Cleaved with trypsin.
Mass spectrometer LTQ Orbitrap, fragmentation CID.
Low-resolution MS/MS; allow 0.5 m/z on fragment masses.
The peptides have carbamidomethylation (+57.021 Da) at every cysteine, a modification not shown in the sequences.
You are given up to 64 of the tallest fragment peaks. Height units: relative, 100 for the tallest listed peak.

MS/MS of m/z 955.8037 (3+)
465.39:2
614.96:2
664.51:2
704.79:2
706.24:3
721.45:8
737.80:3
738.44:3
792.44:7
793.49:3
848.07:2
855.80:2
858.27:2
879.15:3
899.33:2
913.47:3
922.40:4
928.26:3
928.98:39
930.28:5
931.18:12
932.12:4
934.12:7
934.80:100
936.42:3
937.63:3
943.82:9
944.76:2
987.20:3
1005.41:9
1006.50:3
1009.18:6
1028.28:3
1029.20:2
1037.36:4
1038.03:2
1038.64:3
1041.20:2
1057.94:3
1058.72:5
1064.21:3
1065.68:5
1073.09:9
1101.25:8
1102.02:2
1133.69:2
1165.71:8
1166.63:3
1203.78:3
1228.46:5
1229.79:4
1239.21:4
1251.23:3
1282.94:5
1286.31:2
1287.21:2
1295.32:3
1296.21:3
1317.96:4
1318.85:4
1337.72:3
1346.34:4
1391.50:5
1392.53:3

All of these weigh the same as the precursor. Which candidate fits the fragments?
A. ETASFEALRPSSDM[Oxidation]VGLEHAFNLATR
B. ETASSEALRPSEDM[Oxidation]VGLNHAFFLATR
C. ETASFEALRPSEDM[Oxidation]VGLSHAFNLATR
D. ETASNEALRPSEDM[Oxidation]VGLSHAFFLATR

Answer: A
Compare the matched b and y ions: 24 for A, 7 for B, 18 for C and 9 for D.

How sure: confident
Annotation:
  721.45 y6
  737.80 y13²⁺
  792.44 y7
  793.49 y7 iso1
  931.18 y17²⁺
  1005.41 b9
  1006.50 b9 iso1
  1009.18 y18²⁺
  1065.68 y19²⁺
  1073.09 b20²⁺
  1101.25 y20²⁺
  1165.71 y21²⁺
  1239.21 y22²⁺
  1346.34 b25²⁺
  1391.50 b13
  1392.53 b13 iso1